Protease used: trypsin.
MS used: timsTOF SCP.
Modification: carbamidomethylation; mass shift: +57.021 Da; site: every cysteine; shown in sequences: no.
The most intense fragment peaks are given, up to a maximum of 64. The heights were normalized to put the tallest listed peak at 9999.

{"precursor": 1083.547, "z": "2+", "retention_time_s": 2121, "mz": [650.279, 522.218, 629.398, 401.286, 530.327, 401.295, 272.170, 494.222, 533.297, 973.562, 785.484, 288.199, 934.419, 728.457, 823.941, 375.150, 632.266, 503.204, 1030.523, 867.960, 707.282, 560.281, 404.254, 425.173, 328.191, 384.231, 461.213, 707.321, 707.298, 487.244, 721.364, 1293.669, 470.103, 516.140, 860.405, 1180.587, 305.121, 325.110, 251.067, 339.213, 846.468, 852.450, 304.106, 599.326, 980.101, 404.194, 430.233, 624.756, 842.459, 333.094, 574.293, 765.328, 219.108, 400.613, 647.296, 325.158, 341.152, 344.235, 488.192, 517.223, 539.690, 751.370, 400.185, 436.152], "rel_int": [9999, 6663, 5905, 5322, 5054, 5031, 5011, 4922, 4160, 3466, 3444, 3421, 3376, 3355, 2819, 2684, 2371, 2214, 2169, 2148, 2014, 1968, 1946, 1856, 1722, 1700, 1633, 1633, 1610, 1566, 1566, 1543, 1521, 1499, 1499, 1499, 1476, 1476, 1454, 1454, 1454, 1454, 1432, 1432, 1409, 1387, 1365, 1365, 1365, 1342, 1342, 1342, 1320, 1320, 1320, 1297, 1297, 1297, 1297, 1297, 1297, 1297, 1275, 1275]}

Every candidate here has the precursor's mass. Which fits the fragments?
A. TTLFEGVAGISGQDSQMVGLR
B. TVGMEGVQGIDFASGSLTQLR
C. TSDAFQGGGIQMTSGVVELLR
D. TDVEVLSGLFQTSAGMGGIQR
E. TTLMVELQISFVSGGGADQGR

C, that is, TSDAFQGGGIQMTSGVVELLR. Number of matched b and y ions: 1 for A, 1 for B, 12 for C, 0 for D and 0 for E.

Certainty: 0.99
Peak identities:
ion	m/z
y2	288.199
b4	375.150
y3	401.286
internal-AFQG	404.194
a5	494.222
b5	522.218
y4	530.327
y5	629.398
b6-18	632.266
b6	650.279
b7	707.298
y6	728.457
y7	785.484
b10	934.419
y9	973.562